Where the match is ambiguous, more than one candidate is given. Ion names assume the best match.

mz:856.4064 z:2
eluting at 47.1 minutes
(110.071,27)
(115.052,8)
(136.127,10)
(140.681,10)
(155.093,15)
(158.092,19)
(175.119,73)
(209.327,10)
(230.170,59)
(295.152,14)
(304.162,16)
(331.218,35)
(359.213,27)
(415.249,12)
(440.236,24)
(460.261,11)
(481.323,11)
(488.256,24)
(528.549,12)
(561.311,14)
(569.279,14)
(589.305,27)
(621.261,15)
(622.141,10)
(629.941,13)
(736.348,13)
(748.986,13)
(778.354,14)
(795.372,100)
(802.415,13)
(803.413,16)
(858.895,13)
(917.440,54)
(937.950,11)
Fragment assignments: 175.119 [y1], 440.236 [y4], 569.279 [y5], 795.372 [y7], 359.213 [b1], 488.256 [b2], 589.305 [b3], 802.415 [b5], 917.440 [b6], 158.092 [y1-NH3], 295.152 [y2-NH3], 778.354 [y7-NH3], 331.218 [a1], 460.261 [a2], 561.311 [a3], 621.261 [internal PEEAGH], 110.071 [imm H], 230.170 [intact tag]
Peptide: (+229.16)-EETVNDPEEAGHR
Probability: 0.99
Competing matches: none
Modifications: a TMT 6/10/11-plex tag on the N-terminus
Formula: C67[13C]4H111N20[15N]O28
Theoretical neutral mass: 1710.8012 Da
Source protein: Nucleolar protein 56 (NOP56, O00567)
Location: 541-553
Protein's organism: Homo sapiens
Measured neutral mass: 1710.798 Da

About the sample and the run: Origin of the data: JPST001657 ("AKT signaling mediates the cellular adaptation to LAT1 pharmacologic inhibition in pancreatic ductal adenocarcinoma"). This sample is of Homo sapiens origin. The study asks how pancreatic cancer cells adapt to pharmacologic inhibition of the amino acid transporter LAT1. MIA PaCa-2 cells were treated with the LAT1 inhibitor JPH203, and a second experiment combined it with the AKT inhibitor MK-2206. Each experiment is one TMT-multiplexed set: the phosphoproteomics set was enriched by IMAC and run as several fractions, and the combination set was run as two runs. Enzymatic digestion was performed using trypsin. Instrument for these spectra: Q Exactive.